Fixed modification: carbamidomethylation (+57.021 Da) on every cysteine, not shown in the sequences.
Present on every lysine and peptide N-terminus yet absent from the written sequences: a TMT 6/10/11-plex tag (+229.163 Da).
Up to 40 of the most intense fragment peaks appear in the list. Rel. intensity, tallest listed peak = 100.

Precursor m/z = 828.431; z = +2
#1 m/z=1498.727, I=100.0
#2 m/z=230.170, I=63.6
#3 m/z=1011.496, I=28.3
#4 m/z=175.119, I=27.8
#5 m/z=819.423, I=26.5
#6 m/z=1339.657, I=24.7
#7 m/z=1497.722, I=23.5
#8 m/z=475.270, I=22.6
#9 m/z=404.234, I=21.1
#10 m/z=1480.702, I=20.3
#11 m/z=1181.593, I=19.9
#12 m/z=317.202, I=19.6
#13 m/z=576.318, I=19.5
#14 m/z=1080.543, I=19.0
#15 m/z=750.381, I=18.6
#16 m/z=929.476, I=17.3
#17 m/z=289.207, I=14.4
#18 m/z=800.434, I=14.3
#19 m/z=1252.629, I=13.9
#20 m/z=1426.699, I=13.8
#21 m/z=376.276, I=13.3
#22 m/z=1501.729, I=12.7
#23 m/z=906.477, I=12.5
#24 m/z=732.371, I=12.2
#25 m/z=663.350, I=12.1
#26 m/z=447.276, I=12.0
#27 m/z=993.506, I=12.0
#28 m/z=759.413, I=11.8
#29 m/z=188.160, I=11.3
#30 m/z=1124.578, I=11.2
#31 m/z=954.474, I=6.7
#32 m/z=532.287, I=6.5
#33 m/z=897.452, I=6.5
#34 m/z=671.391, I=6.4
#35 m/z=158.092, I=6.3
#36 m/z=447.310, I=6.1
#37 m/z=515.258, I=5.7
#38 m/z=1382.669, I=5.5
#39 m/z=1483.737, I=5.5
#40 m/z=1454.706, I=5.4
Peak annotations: 158.092 y1-NH3, 175.119 y1, 230.170 whole tag, 289.207 a1, 317.202 b1, 404.234 b2, 447.276 a3, 475.270 b3, 515.258 y6-NH3, 532.287 y6, 576.318 b4, 663.350 b5, 732.371 b6-H2O, 750.381 b6, 759.413 y9, 819.423 prec-H2O 2+, 897.452 b7, 906.477 y10, 954.474 b8, 993.506 y11, 1011.496 b9, 1080.543 y12, 1124.578 b10, 1181.593 b11, 1252.629 y14, 1339.657 y15, 1382.669 b14
Candidates, best first:
* SSATSSFGGLGGGSVR: firm, 99%
Molecular formula: C66[13C]4H115N20[15N]O25
Share of listed intensity explained: 65%
Bonds covered: 13 of 15
Species: Homo sapiens
Peptide ends: one end was not made by the enzyme

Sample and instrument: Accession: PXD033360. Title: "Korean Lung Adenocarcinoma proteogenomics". This one is from Homo sapiens. Sample conditions: material: lung tissue; clinical group: never-smoker lung adenocarcinoma without EGFR or ALK alteration; extract: tryptic peptides, high-pH reversed-phase fraction, global proteome; fraction: 19. Enzyme: trypsin. Which instrument and fragmentation? Q Exactive and HCD.